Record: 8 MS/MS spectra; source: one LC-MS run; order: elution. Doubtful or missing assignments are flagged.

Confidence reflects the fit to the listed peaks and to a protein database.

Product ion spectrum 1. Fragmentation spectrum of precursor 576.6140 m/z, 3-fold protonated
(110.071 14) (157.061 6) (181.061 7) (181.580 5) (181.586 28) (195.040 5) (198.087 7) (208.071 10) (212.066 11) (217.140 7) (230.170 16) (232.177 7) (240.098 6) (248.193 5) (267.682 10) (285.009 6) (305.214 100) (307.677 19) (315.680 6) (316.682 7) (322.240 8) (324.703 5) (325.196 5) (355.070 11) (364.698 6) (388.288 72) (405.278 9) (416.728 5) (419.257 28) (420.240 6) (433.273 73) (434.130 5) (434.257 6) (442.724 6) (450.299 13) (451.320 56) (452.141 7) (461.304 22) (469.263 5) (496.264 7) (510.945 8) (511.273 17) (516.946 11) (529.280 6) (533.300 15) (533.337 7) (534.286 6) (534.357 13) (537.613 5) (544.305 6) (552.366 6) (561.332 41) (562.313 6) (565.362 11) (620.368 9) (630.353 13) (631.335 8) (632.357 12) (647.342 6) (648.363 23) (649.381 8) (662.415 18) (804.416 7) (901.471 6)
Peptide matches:
  [+304.2071]-QQSS[+79.9663]SNNM[+15.9949]K[+304.2071] (tentative)
  [+304.2071]-QQSSS[+79.9663]NNM[+15.9949]K[+304.2071] (tentative)
The fragments leave the site open.
Peak assignments (first sequence):
(110.071 14)[none] (157.061 6)[none] (181.061 7)[none] (181.580 5)[none] (181.586 28)[none] (195.040 5)[none] (198.087 7)[none] (208.071 10)[none] (212.066 11)[none] (217.140 7)[none] (230.170 16)[none] (232.177 7)[none] (240.098 6)[none] (248.193 5)[none] (267.682 10)[none] (285.009 6)[none] (305.214 100)[tag ion] (307.677 19)[none] (315.680 6)[none] (316.682 7)[none] (322.240 8)[none] (324.703 5)[none] (325.196 5)[none] (355.070 11)[none] (364.698 6)[none] (388.288 72)[none] (405.278 9)[a1] (416.728 5)[none] (419.257 28)[none] (420.240 6)[none] (433.273 73)[b1] (434.130 5)[none] (434.257 6)[none] (442.724 6)[none] (450.299 13)[none] (451.320 56)[y1] (452.141 7)[none] (461.304 22)[none] (469.263 5)[none] (496.264 7)[none] (510.945 8)[none] (511.273 17)[none] (516.946 11)[none] (529.280 6)[none] (533.300 15)[none] (533.337 7)[a2] (534.286 6)[none] (534.357 13)[y2-CH4SO] (537.613 5)[none] (544.305 6)[b2-NH3] (552.366 6)[none] (561.332 41)[b2] (562.313 6)[none] (565.362 11)[none] (620.368 9)[a3] (630.353 13)[b3-H2O] (631.335 8)[b3-NH3] (632.357 12)[none] (647.342 6)[none] (648.363 23)[b3] (649.381 8)[none] (662.415 18)[none] (804.416 7)[b5-H3PO4] (901.471 6)[none]

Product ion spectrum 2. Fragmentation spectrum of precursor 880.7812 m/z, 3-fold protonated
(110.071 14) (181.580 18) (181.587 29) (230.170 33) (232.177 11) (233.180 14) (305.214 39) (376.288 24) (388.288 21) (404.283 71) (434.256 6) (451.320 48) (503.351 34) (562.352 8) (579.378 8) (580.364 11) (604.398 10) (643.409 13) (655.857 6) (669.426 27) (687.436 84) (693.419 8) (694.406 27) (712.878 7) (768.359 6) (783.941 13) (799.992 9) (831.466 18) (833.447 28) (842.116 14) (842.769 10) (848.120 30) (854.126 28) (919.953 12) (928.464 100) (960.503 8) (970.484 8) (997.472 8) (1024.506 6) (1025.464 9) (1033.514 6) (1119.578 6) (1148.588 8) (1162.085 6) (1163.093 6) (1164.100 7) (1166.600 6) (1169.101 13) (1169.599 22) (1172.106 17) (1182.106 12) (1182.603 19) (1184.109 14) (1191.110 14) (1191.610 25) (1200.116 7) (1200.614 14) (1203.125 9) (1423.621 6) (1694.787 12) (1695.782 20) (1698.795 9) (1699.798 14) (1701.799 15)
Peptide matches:
  [+304.2071]-VVTT[+79.9663]PRQEQEQEHNEK[+304.2071] (confident)
Peak assignments:
(110.071 14)[imm. H] (181.580 18)[none] (181.587 29)[none] (230.170 33)[none] (232.177 11)[none] (233.180 14)[none] (305.214 39)[tag ion] (376.288 24)[a1] (388.288 21)[none] (404.283 71)[b1] (434.256 6)[none] (451.320 48)[y1] (503.351 34)[b2] (562.352 8)[y2-H2O] (579.378 8)[none] (580.364 11)[y2] (604.398 10)[b3] (643.409 13)[none] (655.857 6)[none] (669.426 27)[none] (687.436 84)[b4-H3PO4] (693.419 8)[none] (694.406 27)[y3] (712.878 7)[none] (768.359 6)[PRQEQE internal] (783.941 13)[none] (799.992 9)[none] (831.466 18)[y4] (833.447 28)[none] (842.116 14)[none] (842.769 10)[none] (848.120 30)[prec-H3PO4³⁺] (854.126 28)[none] (919.953 12)[y12-NH3²⁺] (928.464 100)[y12²⁺] (960.503 8)[y5] (970.484 8)[none] (997.472 8)[none] (1024.506 6)[none] (1025.464 9)[none] (1033.514 6)[none] (1119.578 6)[none] (1148.588 8)[none] (1162.085 6)[none] (1163.093 6)[none] (1164.100 7)[none] (1166.600 6)[none] (1169.101 13)[none] (1169.599 22)[none] (1172.106 17)[none] (1182.106 12)[none] (1182.603 19)[none] (1184.109 14)[none] (1191.110 14)[none] (1191.610 25)[none] (1200.116 7)[none] (1200.614 14)[none] (1203.125 9)[none] (1423.621 6)[none] (1694.787 12)[none] (1695.782 20)[none] (1698.795 9)[none] (1699.798 14)[none] (1701.799 15)[none]

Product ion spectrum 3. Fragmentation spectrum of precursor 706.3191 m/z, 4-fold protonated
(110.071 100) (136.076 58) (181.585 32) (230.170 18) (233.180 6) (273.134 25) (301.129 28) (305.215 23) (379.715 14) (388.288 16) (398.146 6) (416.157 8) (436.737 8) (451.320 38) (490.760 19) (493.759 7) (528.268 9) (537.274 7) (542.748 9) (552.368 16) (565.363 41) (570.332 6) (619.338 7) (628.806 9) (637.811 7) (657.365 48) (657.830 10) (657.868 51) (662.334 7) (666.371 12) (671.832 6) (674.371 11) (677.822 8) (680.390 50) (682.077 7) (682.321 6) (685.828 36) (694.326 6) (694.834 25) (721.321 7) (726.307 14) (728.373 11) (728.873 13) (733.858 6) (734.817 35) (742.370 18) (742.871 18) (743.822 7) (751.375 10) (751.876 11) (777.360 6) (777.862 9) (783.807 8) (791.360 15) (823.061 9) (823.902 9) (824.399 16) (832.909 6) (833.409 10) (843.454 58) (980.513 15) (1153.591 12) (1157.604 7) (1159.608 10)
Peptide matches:
  [+304.2071]-RNNS[+79.9663]NNSS[+79.9663]NNIYHYDNK[+304.2071] (leaning)
  [+304.2071]-RNNS[+79.9663]NNSSNNIY[+79.9663]HYDNK[+304.2071] (doubtful)
  [+304.2071]-RNNS[+79.9663]NNS[+79.9663]SNNIYHYDNK[+304.2071] (doubtful)
The fragments leave the site open.
Peak assignments (first sequence):
(110.071 100)[imm. H] (136.076 58)[imm. Y] (181.585 32)[none] (230.170 18)[none] (233.180 6)[none] (273.134 25)[YH-CO internal] (301.129 28)[YH internal] (305.215 23)[tag ion] (379.715 14)[b4-H3PO4²⁺] (388.288 16)[none] (398.146 6)[none] (416.157 8)[HYD internal] (436.737 8)[b5-H3PO4²⁺] (451.320 38)[y1] (490.760 19)[y5²⁺] (493.759 7)[b6-H3PO4²⁺] (528.268 9)[none] (537.274 7)[b7-H3PO4²⁺] (542.748 9)[b6²⁺] (552.368 16)[none] (565.363 41)[y2] (570.332 6)[none] (619.338 7)[none] (628.806 9)[none] (637.811 7)[none] (657.365 48)[none] (657.830 10)[none] (657.868 51)[none] (662.334 7)[none] (666.371 12)[none] (671.832 6)[none] (674.371 11)[none] (677.822 8)[none] (680.390 50)[y3] (682.077 7)[none] (682.321 6)[none] (685.828 36)[none] (694.326 6)[none] (694.834 25)[none] (721.321 7)[none] (726.307 14)[none] (728.373 11)[none] (728.873 13)[none] (733.858 6)[none] (734.817 35)[b10-H3PO4²⁺] (742.370 18)[none] (742.871 18)[y9²⁺] (743.822 7)[none] (751.375 10)[none] (751.876 11)[none] (777.360 6)[none] (777.862 9)[none] (783.807 8)[b10²⁺] (791.360 15)[b11-H3PO4²⁺] (823.061 9)[none] (823.902 9)[none] (824.399 16)[none] (832.909 6)[none] (833.409 10)[none] (843.454 58)[y4] (980.513 15)[y5] (1153.591 12)[none] (1157.604 7)[none] (1159.608 10)[none]

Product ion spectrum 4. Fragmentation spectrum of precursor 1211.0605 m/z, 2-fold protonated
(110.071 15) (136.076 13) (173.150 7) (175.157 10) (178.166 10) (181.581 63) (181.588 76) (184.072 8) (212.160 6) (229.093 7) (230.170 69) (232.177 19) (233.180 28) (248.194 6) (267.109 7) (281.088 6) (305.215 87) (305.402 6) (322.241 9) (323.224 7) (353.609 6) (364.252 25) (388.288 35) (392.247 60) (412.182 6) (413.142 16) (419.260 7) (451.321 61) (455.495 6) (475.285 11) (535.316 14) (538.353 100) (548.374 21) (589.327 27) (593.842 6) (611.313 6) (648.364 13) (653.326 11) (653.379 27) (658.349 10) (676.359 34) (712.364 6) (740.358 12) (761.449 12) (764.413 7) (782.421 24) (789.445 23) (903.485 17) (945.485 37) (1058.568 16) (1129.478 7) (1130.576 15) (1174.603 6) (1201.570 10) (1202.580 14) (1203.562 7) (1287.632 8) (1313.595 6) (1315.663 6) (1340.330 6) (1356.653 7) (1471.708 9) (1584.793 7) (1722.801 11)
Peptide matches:
  [+304.2071]-SM[+15.9949]NSLNS[+79.9663]NDIYEDSK[+304.2071] (fairly confident)
Peak assignments:
(110.071 15)[none] (136.076 13)[imm. Y] (173.150 7)[none] (175.157 10)[none] (178.166 10)[none] (181.581 63)[none] (181.588 76)[none] (184.072 8)[none] (212.160 6)[none] (229.093 7)[none] (230.170 69)[none] (232.177 19)[none] (233.180 28)[none] (248.194 6)[none] (267.109 7)[none] (281.088 6)[none] (305.215 87)[tag ion] (305.402 6)[none] (322.241 9)[none] (323.224 7)[none] (353.609 6)[none] (364.252 25)[a1] (388.288 35)[none] (392.247 60)[b1] (412.182 6)[none] (413.142 16)[none] (419.260 7)[none] (451.321 61)[y1] (455.495 6)[none] (475.285 11)[b2-CH4SO] (535.316 14)[none] (538.353 100)[y2] (548.374 21)[none] (589.327 27)[b3-CH4SO] (593.842 6)[none] (611.313 6)[none] (648.364 13)[none] (653.326 11)[b3] (653.379 27)[y3] (658.349 10)[none] (676.359 34)[b4-CH4SO] (712.364 6)[a4] (740.358 12)[b4] (761.449 12)[none] (764.413 7)[y4-H2O] (782.421 24)[y4] (789.445 23)[b5-CH4SO] (903.485 17)[b6-CH4SO] (945.485 37)[y5] (1058.568 16)[y6] (1129.478 7)[none] (1130.576 15)[none] (1174.603 6)[none] (1201.570 10)[none] (1202.580 14)[none] (1203.562 7)[none] (1287.632 8)[y8] (1313.595 6)[none] (1315.663 6)[none] (1340.330 6)[none] (1356.653 7)[y9-H3PO4] (1471.708 9)[none] (1584.793 7)[none] (1722.801 11)[none]

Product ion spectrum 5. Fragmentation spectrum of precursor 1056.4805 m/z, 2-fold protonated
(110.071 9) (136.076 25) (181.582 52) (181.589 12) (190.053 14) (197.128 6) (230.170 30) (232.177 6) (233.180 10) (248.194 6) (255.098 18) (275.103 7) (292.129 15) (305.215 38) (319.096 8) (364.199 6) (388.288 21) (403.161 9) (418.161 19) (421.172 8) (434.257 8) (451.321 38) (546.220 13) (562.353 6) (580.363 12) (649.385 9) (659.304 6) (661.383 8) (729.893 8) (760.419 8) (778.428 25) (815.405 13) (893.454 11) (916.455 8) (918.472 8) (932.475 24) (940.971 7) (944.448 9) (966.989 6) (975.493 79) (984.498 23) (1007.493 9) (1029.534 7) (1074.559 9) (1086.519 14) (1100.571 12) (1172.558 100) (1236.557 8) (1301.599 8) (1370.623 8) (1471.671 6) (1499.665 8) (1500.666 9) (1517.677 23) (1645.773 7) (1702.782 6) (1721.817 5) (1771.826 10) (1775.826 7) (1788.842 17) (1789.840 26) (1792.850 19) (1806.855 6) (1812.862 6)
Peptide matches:
  [+42.0106]-M[+15.9949]EYQLREIDES[+79.9663]EK[+304.2071] (confident)
Peak assignments:
(110.071 9)[none] (136.076 25)[imm. Y] (181.582 52)[none] (181.589 12)[none] (190.053 14)[b1] (197.128 6)[none] (230.170 30)[none] (232.177 6)[none] (233.180 10)[none] (248.194 6)[none] (255.098 18)[b2-CH4SO] (275.103 7)[none] (292.129 15)[none] (305.215 38)[tag ion] (319.096 8)[b2] (364.199 6)[none] (388.288 21)[none] (403.161 9)[none] (418.161 19)[b3-CH4SO] (421.172 8)[none] (434.257 8)[none] (451.321 38)[y1] (546.220 13)[b4-CH4SO] (562.353 6)[y2-H2O] (580.363 12)[y2] (649.385 9)[y3-H3PO4] (659.304 6)[b5-CH4SO] (661.383 8)[none] (729.893 8)[none] (760.419 8)[none] (778.428 25)[y4-H3PO4] (815.405 13)[b6-CH4SO] (893.454 11)[y5-H3PO4] (916.455 8)[none] (918.472 8)[none] (932.475 24)[none] (940.971 7)[none] (944.448 9)[b7-CH4SO] (966.989 6)[none] (975.493 79)[none] (984.498 23)[none] (1007.493 9)[prec-H3PO4²⁺] (1029.534 7)[none] (1074.559 9)[none] (1086.519 14)[none] (1100.571 12)[none] (1172.558 100)[b9-CH4SO] (1236.557 8)[b9] (1301.599 8)[b10-CH4SO] (1370.623 8)[none] (1471.671 6)[none] (1499.665 8)[none] (1500.666 9)[none] (1517.677 23)[none] (1645.773 7)[none] (1702.782 6)[none] (1721.817 5)[none] (1771.826 10)[none] (1775.826 7)[none] (1788.842 17)[none] (1789.840 26)[none] (1792.850 19)[none] (1806.855 6)[none] (1812.862 6)[none]

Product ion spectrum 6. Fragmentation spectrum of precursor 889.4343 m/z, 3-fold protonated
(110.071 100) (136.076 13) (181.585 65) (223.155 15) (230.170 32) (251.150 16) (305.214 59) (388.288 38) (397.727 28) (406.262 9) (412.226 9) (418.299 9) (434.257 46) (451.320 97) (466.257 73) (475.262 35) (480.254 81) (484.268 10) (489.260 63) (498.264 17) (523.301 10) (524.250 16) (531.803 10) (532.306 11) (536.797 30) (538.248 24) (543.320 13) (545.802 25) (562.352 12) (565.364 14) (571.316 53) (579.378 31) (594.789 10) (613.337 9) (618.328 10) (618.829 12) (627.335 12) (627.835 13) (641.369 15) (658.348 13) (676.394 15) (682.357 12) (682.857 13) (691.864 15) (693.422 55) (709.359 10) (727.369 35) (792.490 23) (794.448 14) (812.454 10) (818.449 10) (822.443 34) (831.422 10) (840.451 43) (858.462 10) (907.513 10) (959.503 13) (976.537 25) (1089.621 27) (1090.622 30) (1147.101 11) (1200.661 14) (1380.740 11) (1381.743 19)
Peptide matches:
  [+304.2071]-EHSS[+79.9663]IHLYQLS[+79.9663]DVNQK[+304.2071] (fairly confident)
Peak assignments:
(110.071 100)[imm. H] (136.076 13)[imm. Y] (181.585 65)[none] (223.155 15)[IH-CO internal] (230.170 32)[none] (251.150 16)[IH internal] (305.214 59)[tag ion] (388.288 38)[none] (397.727 28)[none] (406.262 9)[a1] (412.226 9)[none] (418.299 9)[none] (434.257 46)[b1] (451.320 97)[y1] (466.257 73)[none] (475.262 35)[none] (480.254 81)[none] (484.268 10)[none] (489.260 63)[b6-H3PO4²⁺] (498.264 17)[none] (523.301 10)[none] (524.250 16)[none] (531.803 10)[none] (532.306 11)[none] (536.797 30)[none] (538.248 24)[b6²⁺] (543.320 13)[a2] (545.802 25)[b7-H3PO4²⁺] (562.352 12)[y2-NH3] (565.364 14)[none] (571.316 53)[b2] (579.378 31)[y2] (594.789 10)[b7²⁺] (613.337 9)[none] (618.328 10)[none] (618.829 12)[none] (627.335 12)[b8-H3PO4²⁺] (627.835 13)[b8-H3PO4²⁺+i] (641.369 15)[none] (658.348 13)[b3] (676.394 15)[y3-NH3] (682.357 12)[none] (682.857 13)[none] (691.864 15)[none] (693.422 55)[y3] (709.359 10)[none] (727.369 35)[b4-H3PO4] (792.490 23)[y4] (794.448 14)[none] (812.454 10)[none] (818.449 10)[none] (822.443 34)[none] (831.422 10)[none] (840.451 43)[b5-H3PO4] (858.462 10)[none] (907.513 10)[y5] (959.503 13)[none] (976.537 25)[y6-H3PO4] (1089.621 27)[y7-H3PO4] (1090.622 30)[y7-H3PO4+i] (1147.101 11)[none] (1200.661 14)[none] (1380.740 11)[y9-H3PO4] (1381.743 19)[y9-H3PO4+i]

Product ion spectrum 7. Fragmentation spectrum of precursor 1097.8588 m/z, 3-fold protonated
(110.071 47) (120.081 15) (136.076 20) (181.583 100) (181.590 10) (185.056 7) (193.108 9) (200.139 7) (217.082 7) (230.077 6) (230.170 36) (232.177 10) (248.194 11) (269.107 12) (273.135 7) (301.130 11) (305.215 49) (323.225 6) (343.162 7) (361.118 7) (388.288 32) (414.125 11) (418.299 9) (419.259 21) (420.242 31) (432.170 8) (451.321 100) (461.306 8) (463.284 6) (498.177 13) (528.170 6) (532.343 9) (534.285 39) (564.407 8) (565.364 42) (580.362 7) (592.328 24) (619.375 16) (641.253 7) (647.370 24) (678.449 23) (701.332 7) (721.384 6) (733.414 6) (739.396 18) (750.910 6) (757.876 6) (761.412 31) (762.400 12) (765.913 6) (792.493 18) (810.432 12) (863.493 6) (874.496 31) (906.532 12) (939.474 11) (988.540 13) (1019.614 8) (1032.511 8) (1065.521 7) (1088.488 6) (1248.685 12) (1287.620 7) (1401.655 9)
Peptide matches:
  [+304.2071]-DNINLNS[+79.9663]DDNIYHMNDINNINK[+304.2071] (confident)
Peak assignments:
(110.071 47)[imm. H] (120.081 15)[none] (136.076 20)[imm. Y] (181.583 100)[none] (181.590 10)[none] (185.056 7)[none] (193.108 9)[none] (200.139 7)[none] (217.082 7)[none] (230.077 6)[DN internal] (230.170 36)[none] (232.177 10)[none] (248.194 11)[none] (269.107 12)[HM internal] (273.135 7)[YH-CO internal] (301.130 11)[YH internal] (305.215 49)[tag ion] (323.225 6)[none] (343.162 7)[DNI internal] (361.118 7)[MND internal] (388.288 32)[none] (414.125 11)[none] (418.299 9)[none] (419.259 21)[none] (420.242 31)[b1] (432.170 8)[YHM internal] (451.321 100)[y1] (461.306 8)[none] (463.284 6)[none] (498.177 13)[HMND internal] (528.170 6)[none] (532.343 9)[none] (534.285 39)[b2] (564.407 8)[none] (565.364 42)[y2] (580.362 7)[none] (592.328 24)[none] (619.375 16)[a3] (641.253 7)[none] (647.370 24)[b3] (678.449 23)[y3] (701.332 7)[none] (721.384 6)[none] (733.414 6)[a4] (739.396 18)[none] (750.910 6)[none] (757.876 6)[none] (761.412 31)[b4] (762.400 12)[none] (765.913 6)[none] (792.493 18)[y4] (810.432 12)[none] (863.493 6)[none] (874.496 31)[b5] (906.532 12)[y5] (939.474 11)[none] (988.540 13)[b6] (1019.614 8)[y6] (1032.511 8)[none] (1065.521 7)[none] (1088.488 6)[none] (1248.685 12)[y8] (1287.620 7)[b9-H3PO4] (1401.655 9)[b10-H3PO4]

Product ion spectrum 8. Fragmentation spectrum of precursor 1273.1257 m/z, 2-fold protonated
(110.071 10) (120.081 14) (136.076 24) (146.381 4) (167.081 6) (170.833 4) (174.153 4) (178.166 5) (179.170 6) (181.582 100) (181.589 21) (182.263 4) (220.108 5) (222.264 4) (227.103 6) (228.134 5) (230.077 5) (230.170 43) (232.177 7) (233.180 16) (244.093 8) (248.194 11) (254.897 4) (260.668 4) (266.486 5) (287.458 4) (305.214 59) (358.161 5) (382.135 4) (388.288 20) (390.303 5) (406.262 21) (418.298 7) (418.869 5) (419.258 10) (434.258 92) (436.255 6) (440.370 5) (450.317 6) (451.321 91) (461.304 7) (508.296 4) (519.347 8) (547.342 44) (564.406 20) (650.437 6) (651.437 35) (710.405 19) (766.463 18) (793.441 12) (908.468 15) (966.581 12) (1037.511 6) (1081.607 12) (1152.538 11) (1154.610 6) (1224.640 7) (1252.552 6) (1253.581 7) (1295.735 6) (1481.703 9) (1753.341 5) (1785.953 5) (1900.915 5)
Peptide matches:
  [+304.2071]-EIYT[+79.9663]DEDTIDSIDSLK[+304.2071] (confident)
Peak assignments:
(110.071 10)[none] (120.081 14)[none] (136.076 24)[imm. Y] (146.381 4)[none] (167.081 6)[none] (170.833 4)[none] (174.153 4)[none] (178.166 5)[none] (179.170 6)[none] (181.582 100)[none] (181.589 21)[none] (182.263 4)[none] (220.108 5)[none] (222.264 4)[none] (227.103 6)[none] (228.134 5)[none] (230.077 5)[none] (230.170 43)[none] (232.177 7)[none] (233.180 16)[none] (244.093 8)[none] (248.194 11)[none] (254.897 4)[none] (260.668 4)[none] (266.486 5)[none] (287.458 4)[none] (305.214 59)[tag ion] (358.161 5)[none] (382.135 4)[none] (388.288 20)[none] (390.303 5)[none] (406.262 21)[a1] (418.298 7)[none] (418.869 5)[none] (419.258 10)[none] (434.258 92)[b1] (436.255 6)[none] (440.370 5)[none] (450.317 6)[none] (451.321 91)[y1] (461.304 7)[none] (508.296 4)[none] (519.347 8)[a2] (547.342 44)[b2] (564.406 20)[y2] (650.437 6)[none] (651.437 35)[y3] (710.405 19)[b3] (766.463 18)[y4] (793.441 12)[b4-H3PO4] (908.468 15)[b5-H3PO4] (966.581 12)[y6] (1037.511 6)[b6-H3PO4] (1081.607 12)[y7] (1152.538 11)[b7-H3PO4] (1154.610 6)[none] (1224.640 7)[none] (1252.552 6)[none] (1253.581 7)[b8-H3PO4] (1295.735 6)[y9] (1481.703 9)[b10-H3PO4] (1753.341 5)[none] (1785.953 5)[none] (1900.915 5)[none]

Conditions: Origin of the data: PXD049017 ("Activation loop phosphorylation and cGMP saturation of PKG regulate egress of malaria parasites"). This sample is of Plasmodium falciparum 3D7 origin. Experimental condition: strain: 3D7; material: schizonts; treatment: compound 2 for 2 h then washout for 15 min; extract: phosphopeptides (SMOAC TiO2 and Fe-NTA), high pH reversed-phase fraction; tmt mix: PKG-GFP control, pkg T695A and pkg T695E lines (rapamycin treated), 3 biological x 2 technical replicates; fraction: 4. The proteins had been digested by trypsin. Fragmentation by HCD; spectra measured on Orbitrap Eclipse.